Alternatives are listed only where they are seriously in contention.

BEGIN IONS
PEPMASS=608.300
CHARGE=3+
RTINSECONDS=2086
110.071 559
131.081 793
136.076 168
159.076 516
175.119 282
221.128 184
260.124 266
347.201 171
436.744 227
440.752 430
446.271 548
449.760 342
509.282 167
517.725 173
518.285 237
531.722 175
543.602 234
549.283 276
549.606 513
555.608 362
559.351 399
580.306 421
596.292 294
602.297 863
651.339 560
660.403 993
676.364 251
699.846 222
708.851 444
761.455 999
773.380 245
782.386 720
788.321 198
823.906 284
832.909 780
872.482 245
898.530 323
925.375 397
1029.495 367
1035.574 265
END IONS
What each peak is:
761.455 → y7
660.403 → y6
602.297 → prec-H2O^3+
131.081 → a2
832.909 → y14^2+
782.386 → y13^2+
651.339 → y11^2+
110.071 → imm. H
446.271 → y4
159.076 → b2
708.851 → y12^2+
440.752 → y8-H2O^2+
559.351 → y5
925.375 → b8
555.608 → y14^3+
449.760 → y8^2+
823.906 → y14-H2O^2+
175.119 → y1
260.124 → b3
1035.574 → y9
773.380 → y13-H2O^2+
518.285 → y9^2+
699.846 → y12-H2O^2+
788.321 → b7
531.722 → b9^2+
347.201 → y3
509.282 → y9-H2O^2+
Proposed peptide: SATFDHEHHTTIVATR, probability 99%
Chemical formula: C78H119N25O26
Calculated mass: 1821.8758 Da
Matched intensity: 77%
Species: Homo sapiens
Measured neutral mass: 1821.878 Da
Residues the ladder does not order: S1-A2, H6-E7, A14-T15

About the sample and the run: Sample: Homo sapiens. Ion dissociation was performed by HCD.